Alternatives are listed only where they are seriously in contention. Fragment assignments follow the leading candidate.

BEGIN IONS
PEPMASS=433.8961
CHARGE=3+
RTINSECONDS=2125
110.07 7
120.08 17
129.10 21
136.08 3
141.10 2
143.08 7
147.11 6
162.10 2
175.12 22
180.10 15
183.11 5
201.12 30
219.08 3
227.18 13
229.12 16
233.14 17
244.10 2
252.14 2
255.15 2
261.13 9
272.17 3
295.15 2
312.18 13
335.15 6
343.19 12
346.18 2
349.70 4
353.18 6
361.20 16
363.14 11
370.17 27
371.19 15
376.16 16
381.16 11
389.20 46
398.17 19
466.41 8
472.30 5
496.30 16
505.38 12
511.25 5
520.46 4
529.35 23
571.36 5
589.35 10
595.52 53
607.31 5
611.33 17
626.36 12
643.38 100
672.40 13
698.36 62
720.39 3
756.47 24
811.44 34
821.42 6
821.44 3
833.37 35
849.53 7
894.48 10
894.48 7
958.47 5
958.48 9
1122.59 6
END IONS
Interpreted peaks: H immonium (110.07) | y1 (175.12) | a2 (201.12) | b2 (229.12) | y2-NH3 (295.15) | y2 (312.18) | y4 (496.30) | y5 (611.33) | y6 (698.36) | y7 (811.44) | y8-CH4SO (894.48) | y8 (958.48) | y10-CH4SO (1122.59)
Call: IDIM(+15.99)ISDALHR, probability 0.99
Elemental formula: C55H94N16O18S
Theoretical neutral mass: 1298.6653 Da
Mass error: +0.9 ppm
Matched intensity: 27%
Bonds covered: 8 of 10
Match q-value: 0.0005
Measured neutral mass: 1298.666 Da

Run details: The proteins were cleaved with trypsin.